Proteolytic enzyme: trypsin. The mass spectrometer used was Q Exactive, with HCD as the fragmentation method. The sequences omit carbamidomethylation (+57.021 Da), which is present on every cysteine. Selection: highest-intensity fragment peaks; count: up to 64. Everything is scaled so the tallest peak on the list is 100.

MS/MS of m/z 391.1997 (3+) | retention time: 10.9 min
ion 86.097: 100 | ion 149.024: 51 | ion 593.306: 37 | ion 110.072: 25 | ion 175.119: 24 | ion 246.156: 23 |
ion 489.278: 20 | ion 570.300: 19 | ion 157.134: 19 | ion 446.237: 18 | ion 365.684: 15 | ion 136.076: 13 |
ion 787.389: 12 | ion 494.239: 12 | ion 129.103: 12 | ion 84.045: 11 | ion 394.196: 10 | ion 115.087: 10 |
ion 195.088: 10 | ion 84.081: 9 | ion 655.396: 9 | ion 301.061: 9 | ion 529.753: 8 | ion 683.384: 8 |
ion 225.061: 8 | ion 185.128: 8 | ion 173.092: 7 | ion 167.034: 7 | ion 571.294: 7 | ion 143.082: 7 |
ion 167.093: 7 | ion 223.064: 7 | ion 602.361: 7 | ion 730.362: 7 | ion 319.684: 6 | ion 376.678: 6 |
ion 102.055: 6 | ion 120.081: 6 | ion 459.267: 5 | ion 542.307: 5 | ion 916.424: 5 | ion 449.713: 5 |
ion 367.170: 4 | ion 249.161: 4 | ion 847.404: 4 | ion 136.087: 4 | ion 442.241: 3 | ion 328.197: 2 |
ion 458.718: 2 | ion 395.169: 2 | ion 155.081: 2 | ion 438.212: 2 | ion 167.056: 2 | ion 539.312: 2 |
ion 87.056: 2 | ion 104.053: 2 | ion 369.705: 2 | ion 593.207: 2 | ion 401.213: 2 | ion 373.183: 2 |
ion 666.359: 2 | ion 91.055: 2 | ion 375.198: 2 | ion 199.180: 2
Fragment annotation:
* 84.045 = immonium E-H2O
* 86.097 = immonium L/I
* 102.055 = immonium E
* 110.072 = immonium H
* 115.087 = int AA-CO
* 120.081 = immonium F
* 143.082 = int AA
* 157.134 = a2
* 167.093 = int GH-CO
* 175.119 = y1
* 185.128 = b2
* 195.088 = int GH
* 246.156 = y2
* 365.684 = y6 2+
* 375.198 = y3
* 394.196 = y7 2+
* 395.169 = int AEGH
* 446.237 = y4
* 449.713 = y8-H2O 2+
* 458.718 = y8 2+
* 494.239 = y9 2+
* 529.753 = y10 2+
* 593.306 = y5
* 730.362 = y6
* 787.389 = y7
* 916.424 = y8
Suggested sequence: LAAEGHFAEAR (99%)
Formula: C51H78N16O16
Calculated monoisotopic mass: 1170.5782 Da
Explained intensity: 60%
Stretches of unproven order: none